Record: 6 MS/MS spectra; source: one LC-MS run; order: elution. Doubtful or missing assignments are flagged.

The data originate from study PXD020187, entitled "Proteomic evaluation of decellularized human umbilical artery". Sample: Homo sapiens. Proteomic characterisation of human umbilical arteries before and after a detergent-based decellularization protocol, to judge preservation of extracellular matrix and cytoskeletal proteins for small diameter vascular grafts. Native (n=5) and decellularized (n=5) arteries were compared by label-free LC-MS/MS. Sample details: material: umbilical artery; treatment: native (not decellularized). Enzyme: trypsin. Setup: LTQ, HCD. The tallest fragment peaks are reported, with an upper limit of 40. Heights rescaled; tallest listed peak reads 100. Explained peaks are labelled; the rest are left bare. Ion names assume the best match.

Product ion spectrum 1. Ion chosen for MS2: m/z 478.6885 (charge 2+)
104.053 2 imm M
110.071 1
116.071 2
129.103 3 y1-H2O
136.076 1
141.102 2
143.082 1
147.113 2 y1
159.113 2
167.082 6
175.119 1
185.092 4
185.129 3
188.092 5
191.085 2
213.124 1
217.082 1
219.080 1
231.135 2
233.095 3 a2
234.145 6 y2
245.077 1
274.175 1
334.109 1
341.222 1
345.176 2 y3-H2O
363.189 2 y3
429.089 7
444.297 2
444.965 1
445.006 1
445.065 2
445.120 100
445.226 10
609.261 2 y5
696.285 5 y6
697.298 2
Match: EMSMDESK
Probability: 0.90
Theoretical neutral mass: 955.3627 Da; Cleavages seen: 5 of 7; Source protein: Leiomodin-1 (LMOD1, P29536); Residues: 83-90; Taxon: Homo sapiens; Neutral mass: 955.362 Da; Order not shown by the fragments: E1-M2, M4-D5

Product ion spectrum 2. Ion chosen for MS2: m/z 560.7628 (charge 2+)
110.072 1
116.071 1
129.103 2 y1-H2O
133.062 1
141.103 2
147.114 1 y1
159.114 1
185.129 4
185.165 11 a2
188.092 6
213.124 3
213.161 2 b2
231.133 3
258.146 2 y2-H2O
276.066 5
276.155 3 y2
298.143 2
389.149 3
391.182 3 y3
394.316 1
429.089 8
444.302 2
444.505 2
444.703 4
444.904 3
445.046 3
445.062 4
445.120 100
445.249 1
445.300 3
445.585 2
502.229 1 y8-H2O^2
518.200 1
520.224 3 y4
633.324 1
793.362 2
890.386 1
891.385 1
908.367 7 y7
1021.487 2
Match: VIDC(+57.02)LEDEK
Probability: 0.99
Theoretical neutral mass: 1119.5118 Da; Cleavages seen: 5 of 8; Source protein: Synemin (SYNM, O15061); Residues: 272-280; Taxon: Homo sapiens; Neutral mass: 1119.511 Da; Order not shown by the fragments: V1-I2, D3-L5

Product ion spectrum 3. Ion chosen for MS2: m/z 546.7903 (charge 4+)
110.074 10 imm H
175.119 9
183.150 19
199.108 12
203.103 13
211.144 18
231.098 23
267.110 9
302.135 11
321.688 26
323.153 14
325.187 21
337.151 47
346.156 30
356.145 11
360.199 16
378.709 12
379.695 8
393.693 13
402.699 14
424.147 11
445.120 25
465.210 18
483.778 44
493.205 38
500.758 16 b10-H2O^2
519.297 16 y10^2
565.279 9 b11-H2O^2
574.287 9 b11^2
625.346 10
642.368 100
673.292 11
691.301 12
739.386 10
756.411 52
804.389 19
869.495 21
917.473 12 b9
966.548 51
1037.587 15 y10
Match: HPPVSPSSKTEKHSPVSPSAK
Probability: 0.45
Neutral mass: 2183.132 Da

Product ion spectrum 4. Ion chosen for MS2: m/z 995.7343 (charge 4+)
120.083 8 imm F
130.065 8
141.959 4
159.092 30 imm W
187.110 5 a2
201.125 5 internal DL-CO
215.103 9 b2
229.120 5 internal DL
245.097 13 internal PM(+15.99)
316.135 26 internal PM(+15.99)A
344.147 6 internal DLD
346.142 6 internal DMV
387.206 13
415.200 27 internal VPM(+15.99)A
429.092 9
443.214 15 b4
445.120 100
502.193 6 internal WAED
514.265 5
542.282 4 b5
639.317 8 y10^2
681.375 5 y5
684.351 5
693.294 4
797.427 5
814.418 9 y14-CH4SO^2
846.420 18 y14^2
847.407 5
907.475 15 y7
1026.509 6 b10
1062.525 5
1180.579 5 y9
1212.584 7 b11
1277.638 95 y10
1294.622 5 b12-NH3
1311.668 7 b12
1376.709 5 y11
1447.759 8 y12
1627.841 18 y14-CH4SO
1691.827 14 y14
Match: VDLDVAGLENWVWAEDMVFVPM(+15.99)AVPWSPEHQLQR
Probability: 0.90
Theoretical neutral mass: 3978.9073 Da; Cleavages seen: 13 of 33; Source protein: Amine oxidase [copper-containing] 3 (AOC3, Q16853); Residues: 528-561; Taxon: Homo sapiens; Neutral mass: 3978.908 Da; Order not shown by the fragments: V1-D2, L3-D4, A6-N10, W13-V20, P21-M22, W26-S27, P28-E29, H30-R34

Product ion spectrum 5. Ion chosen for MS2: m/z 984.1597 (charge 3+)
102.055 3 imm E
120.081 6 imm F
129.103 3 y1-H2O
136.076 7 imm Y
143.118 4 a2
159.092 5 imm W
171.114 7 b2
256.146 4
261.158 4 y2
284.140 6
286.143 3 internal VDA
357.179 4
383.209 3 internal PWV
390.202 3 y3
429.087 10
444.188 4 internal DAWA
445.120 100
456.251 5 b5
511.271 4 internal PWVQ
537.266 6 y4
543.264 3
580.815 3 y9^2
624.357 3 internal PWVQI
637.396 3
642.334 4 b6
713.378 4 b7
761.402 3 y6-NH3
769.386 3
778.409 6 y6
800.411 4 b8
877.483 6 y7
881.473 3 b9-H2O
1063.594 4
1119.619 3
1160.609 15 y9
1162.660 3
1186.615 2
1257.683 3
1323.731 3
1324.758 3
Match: AVVDAWASVTEELGAQYPWVQIFENK
Probability: 0.90
Theoretical neutral mass: 2949.4549 Da; Cleavages seen: 11 of 25; Source protein: Galactose-1-phosphate uridylyltransferase (GALT, P07902); Residues: 149-174; Taxon: Homo sapiens; Neutral mass: 2949.457 Da; Order not shown by the fragments: A1-V2, V3-A5, V9-Y17, P18-W19, Q21-I22, N25-K26

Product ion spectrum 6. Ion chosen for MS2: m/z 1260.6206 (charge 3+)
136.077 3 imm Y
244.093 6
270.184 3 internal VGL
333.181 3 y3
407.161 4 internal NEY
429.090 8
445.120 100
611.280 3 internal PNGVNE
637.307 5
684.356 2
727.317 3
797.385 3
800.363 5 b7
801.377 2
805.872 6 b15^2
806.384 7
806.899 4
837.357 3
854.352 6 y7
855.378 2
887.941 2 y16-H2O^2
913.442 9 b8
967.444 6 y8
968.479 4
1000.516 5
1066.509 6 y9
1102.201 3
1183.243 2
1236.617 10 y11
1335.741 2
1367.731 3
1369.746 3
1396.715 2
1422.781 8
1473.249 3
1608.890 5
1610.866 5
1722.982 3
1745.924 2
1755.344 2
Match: SPDSLHYISPNGVNEYLTALWSVGLVIQDYDADK
Probability: 0.60
Neutral mass: 3778.840 Da